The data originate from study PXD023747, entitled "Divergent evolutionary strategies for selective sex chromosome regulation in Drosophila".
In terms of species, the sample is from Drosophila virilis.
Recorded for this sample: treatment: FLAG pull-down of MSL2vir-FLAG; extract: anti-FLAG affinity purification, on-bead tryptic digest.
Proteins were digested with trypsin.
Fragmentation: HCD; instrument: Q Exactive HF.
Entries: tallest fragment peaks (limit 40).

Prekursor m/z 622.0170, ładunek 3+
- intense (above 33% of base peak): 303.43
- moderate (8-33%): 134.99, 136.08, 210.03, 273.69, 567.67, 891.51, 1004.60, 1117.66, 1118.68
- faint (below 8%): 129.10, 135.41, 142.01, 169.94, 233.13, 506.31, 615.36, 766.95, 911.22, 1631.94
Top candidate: YPASTVQILGAEKALFR - good, 90%
Molecular formula: C86H138N22O24
Monoisotopic mass: 1863.0254 Da
Protein: Nucleolar protein 56 (Dvir\GJ22835, B4LXU2)
Protein's organism: Drosophila virilis
Observed mass: 1863.029 Da
Residues whose order the peaks leave open: Y1-A3, S4-I8, G10-K13, A14-R17
Assigned peaks: [(891.51, "y8"), (136.08, "imm. Y"), (1004.60, "y9"), (506.31, "y4"), (766.95, "y14^2+"), (233.13, "a2")]